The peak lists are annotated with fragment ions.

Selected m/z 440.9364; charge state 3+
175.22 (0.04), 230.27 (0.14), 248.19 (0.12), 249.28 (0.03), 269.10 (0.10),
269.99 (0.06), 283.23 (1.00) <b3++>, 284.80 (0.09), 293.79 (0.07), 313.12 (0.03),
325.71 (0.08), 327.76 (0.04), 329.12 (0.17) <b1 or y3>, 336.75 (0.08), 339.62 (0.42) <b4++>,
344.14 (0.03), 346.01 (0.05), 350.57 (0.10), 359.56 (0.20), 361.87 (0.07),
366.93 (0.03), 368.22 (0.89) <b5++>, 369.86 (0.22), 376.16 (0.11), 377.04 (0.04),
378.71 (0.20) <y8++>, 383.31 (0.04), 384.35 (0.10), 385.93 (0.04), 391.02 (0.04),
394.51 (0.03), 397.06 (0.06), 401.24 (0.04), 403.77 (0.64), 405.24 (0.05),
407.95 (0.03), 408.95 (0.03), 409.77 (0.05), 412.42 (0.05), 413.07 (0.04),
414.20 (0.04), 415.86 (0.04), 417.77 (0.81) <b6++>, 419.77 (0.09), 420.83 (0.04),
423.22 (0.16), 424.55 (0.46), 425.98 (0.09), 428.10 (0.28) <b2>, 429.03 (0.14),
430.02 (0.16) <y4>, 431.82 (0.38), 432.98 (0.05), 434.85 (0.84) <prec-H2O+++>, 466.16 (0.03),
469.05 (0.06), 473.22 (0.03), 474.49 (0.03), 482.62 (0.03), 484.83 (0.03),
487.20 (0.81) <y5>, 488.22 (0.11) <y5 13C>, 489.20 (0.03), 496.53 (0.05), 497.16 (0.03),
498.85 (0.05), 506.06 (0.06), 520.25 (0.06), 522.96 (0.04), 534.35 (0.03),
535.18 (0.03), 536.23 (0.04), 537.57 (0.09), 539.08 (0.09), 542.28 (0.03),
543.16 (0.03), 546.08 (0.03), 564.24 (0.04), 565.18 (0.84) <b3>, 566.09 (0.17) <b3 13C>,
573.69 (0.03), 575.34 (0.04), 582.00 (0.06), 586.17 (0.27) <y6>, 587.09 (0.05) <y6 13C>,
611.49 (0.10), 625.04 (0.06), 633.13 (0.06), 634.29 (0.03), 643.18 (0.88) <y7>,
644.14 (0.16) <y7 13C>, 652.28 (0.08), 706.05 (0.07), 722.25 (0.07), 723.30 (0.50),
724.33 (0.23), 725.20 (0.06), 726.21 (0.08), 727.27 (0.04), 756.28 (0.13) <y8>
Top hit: (tmt)-VVHLGVGTPGR
Confidence: 0.99
Chemical formula: C56[13C]4H102N17[15N]O15; Theoretical neutral mass: 1319.7877 Da; Cleavages seen: 6 of 10; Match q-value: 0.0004; Protein match: Protein CMSS1 (CMSS1, Q9BQ75); Protein positions: 205-215; Organism: Homo sapiens; Neutral mass: 1319.787 Da; Residues the ladder does not order: V1-V2, T8-R11

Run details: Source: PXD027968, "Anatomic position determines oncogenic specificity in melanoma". Biological source: Homo sapiens. Recorded for this sample: strain: WM3918; material: melanoma cells; genotype: CRKL overexpression; extract: anti-V5 immunoprecipitation; multiplexed groups: V5-tagged CRKL bait (6 replicates) and untagged CRKL control (5 replicates). Enzyme: trypsin. The fragmentation method was CID, and the measurements were made on Orbitrap Fusion Lumos. Fragments were measured at unit resolution, so match them within 0.5 m/z.